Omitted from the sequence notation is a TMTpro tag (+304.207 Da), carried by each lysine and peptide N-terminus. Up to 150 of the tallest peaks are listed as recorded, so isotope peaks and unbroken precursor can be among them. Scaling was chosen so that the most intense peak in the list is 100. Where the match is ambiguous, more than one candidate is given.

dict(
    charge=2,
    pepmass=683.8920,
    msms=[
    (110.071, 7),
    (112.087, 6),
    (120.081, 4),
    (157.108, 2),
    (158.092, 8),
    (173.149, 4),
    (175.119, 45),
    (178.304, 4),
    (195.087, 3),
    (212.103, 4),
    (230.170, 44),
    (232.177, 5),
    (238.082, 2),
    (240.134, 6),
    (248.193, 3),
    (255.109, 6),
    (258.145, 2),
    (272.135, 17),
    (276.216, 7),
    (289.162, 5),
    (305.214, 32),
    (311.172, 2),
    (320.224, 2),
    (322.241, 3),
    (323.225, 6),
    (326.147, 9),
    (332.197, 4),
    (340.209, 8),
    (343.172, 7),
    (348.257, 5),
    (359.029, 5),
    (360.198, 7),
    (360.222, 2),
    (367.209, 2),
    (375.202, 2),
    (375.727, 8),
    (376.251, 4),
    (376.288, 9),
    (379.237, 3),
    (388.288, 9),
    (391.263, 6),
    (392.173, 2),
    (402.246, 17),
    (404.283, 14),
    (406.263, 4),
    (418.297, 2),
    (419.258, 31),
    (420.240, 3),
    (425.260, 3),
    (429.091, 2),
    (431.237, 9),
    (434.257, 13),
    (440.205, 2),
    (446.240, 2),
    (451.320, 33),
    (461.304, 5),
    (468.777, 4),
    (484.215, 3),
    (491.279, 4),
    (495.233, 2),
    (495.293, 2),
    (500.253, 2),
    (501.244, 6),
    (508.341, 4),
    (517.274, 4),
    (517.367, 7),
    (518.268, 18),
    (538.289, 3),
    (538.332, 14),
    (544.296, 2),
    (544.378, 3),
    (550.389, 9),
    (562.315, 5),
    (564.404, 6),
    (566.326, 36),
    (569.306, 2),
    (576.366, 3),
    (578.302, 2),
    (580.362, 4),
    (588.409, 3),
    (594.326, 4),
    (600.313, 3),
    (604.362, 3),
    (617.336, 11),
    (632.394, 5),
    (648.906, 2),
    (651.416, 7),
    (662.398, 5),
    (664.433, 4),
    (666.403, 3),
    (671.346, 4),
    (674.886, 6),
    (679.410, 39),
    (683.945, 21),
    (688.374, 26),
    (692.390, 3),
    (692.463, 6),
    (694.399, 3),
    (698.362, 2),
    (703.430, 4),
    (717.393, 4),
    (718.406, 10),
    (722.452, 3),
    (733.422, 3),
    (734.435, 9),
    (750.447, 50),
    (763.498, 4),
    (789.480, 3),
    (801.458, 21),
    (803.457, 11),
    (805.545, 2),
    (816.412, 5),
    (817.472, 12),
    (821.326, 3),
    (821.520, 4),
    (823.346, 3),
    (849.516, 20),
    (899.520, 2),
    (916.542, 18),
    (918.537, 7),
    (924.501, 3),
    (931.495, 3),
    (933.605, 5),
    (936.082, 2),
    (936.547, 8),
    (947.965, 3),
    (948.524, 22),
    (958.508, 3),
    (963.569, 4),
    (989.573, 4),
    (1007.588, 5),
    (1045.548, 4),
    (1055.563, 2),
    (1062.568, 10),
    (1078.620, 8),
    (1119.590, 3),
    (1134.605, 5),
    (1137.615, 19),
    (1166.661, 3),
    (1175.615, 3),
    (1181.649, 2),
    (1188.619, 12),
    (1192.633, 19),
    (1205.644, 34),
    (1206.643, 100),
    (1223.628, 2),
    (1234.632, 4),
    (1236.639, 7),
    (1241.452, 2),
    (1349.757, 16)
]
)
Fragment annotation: 175.12: y1+ +R; 289.16: y2+ +N; 360.20: y3+ +A; 431.24: y4+ +A; 518.27: y5+ +S; 617.34: y6+ +V; 688.37: y7+ +A; 801.46: y8+ +I; 948.52: y9+ +F; 419.26: b1+ +N; 566.33: b2+ +F; 679.41: b3+ +I; 750.45: b4+ +A; 849.52: b5+ +V; 936.55: b6+ +S; 1007.59: b7+ +A; 1078.62: b8+ +A; 157.11: y1-H2O+; 158.09: y1-NH3+; 272.14: y2-NH3+; 343.17: y3-NH3+; 500.25: y5-H2O+; 501.24: y5-NH3+; 600.31: y6-NH3+; 671.35: y7-NH3+; 931.50: y9-NH3+; 733.42: b4-NH3+; 918.54: b6-H2O+; 989.57: b7-H2O+; 391.26: a1+; 538.33: a2+; 651.42: a3+; 722.45: a4+; 821.52: a5+; 674.89: p-H2O++; 240.13: int. AVS-H2O; 258.15: int. AVS; 332.20: int. FIA; 112.09: imm. R-NH3; 120.08: imm. F; 305.21: cleaved tag
Candidates, best first:
  NFIAVSAANR | very strong, 99%
Mods: only the fixed ones; Elemental formula: C54[13C]7H100N16[15N]2O17; Calculated mass: 1365.7689 Da; Precursor error: +0.4 ppm; Bonds covered: 9 of 9; Protein match: Myosin light chain kinase 2, skeletal/cardiac muscle (Mylk2, Q8VCR8); Observed mass: 1365.769 Da; Order not shown by the fragments: none

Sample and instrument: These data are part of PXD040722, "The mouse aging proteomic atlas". Material from Mus musculus was analysed. Recorded for this sample: strain: C57BL/6J; genotype: wild type; mixed in run: ages 6, 15, 24 and 30 months. enzyme=trypsin. The data come from Orbitrap Fusion Lumos.